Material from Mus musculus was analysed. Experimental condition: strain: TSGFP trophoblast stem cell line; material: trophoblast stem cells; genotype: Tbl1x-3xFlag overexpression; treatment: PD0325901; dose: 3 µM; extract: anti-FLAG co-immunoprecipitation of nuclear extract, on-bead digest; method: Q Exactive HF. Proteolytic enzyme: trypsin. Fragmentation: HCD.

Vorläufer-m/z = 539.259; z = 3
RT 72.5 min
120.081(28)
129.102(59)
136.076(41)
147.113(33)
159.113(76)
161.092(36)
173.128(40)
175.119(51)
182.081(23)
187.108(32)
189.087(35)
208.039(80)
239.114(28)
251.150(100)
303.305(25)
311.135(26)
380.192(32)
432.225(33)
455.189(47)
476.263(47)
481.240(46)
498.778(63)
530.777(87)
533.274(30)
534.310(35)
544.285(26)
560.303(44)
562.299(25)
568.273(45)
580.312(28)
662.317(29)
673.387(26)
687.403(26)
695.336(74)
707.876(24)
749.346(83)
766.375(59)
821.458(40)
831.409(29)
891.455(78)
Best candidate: LHETVDATSETHIY
Probability: 0.99
Calculated mass: 1614.7526 Da; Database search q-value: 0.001; From protein: Cleavage and polyadenylation specificity factor subunit 2 (Cpsf2, O35218); Species: Mus musculus; Observed mass: 1614.755 Da; Termini: one end was not made by the enzyme; Order taken from the database: L1-H2, H12-I13
Peak labels: 136.076 is Y immonium, 182.081 is y1, 251.150 is b2, 380.192 is b3, 432.225 is y3, 455.189 is internal SETH, 481.240 is b4, 533.274 is y4, 562.299 is b5-H2O, 568.273 is y10++, 580.312 is b5, 662.317 is y5, 695.336 is b6, 749.346 is y6, 766.375 is b7